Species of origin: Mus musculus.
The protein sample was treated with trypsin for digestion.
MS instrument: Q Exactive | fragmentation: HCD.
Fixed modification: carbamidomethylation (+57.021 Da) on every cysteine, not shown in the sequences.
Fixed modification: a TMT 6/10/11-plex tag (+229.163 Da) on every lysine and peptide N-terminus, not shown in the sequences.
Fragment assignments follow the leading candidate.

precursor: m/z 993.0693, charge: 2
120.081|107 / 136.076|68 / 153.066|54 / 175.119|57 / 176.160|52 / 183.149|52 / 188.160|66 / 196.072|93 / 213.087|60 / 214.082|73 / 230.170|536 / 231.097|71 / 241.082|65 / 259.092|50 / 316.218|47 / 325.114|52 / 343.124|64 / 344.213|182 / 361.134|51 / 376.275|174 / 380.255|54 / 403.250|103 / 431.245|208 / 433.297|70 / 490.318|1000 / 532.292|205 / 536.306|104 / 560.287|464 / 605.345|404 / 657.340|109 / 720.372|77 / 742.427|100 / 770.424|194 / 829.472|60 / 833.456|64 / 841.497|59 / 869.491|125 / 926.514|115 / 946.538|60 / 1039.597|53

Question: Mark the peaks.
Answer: 376.275 [y1], 433.297 [y2], 490.318 [y3], 605.345 [y4], 720.372 [y5], 833.456 [y6], 946.538 [y7], 344.213 [b1], 431.245 [b2], 560.287 [b3], 657.340 [b4], 770.424 [b5], 869.491 [b6], 926.514 [b7], 1039.597 [b8], 316.218 [a1], 403.250 [a2], 532.292 [a3], 742.427 [a5], 841.497 [a6], 230.170 [cleaved tag]

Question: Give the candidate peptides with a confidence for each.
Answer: NSEPLVGIILDN[+0.9840]GGK
Conf.: high

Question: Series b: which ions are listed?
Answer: b1, b2, b3, b4, b5, b6, b7 and b8.